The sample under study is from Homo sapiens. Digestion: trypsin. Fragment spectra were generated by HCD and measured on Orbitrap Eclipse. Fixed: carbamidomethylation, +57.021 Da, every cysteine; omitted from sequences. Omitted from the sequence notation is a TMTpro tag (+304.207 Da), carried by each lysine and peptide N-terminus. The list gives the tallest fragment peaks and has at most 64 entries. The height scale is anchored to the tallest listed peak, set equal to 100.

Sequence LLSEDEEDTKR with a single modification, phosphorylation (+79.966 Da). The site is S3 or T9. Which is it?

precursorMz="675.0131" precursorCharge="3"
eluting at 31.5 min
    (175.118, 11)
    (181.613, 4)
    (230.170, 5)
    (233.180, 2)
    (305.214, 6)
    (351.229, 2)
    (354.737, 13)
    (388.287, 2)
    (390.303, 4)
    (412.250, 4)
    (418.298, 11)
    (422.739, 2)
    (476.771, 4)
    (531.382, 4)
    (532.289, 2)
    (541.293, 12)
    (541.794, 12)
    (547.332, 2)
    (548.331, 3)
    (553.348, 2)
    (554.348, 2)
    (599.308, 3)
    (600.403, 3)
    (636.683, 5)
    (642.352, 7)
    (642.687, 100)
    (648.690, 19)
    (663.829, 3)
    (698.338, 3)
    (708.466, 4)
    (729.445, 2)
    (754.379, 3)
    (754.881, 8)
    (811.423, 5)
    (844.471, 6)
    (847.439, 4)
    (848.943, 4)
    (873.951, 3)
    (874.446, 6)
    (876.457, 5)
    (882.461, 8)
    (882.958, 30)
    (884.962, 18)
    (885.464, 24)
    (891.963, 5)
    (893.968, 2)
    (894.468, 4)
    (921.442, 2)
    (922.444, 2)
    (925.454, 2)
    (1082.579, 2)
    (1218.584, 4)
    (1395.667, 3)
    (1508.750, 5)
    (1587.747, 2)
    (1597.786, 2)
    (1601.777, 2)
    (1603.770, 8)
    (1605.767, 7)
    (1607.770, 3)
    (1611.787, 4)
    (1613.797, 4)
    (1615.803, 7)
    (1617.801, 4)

The residue carrying it is S3: LLS[Phospho]EDEEDTKR. The ion evidence from y3^2+ at 354.737, y4^2+ at 412.250 and y6^2+ at 541.293 matches a modified S3 and not a modification on T9.

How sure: confident, 99%
Fragment annotation: y1 at 175.118 | intact tag at 305.214 | y3^2+ at 354.737 | a1 at 390.303 | y4^2+ at 412.250 | b1 at 418.298 | y5^2+ at 476.771 | b2 at 531.382 | y6-18^2+ at 532.289 | y6^2+ at 541.293 | y6^2+ M+1 at 541.794 | b3-98 at 600.403 | p-98^3+ at 642.352 | y3 at 708.466 | b4-98 at 729.445 | y10-98^2+ at 754.379 | b5-98 at 844.471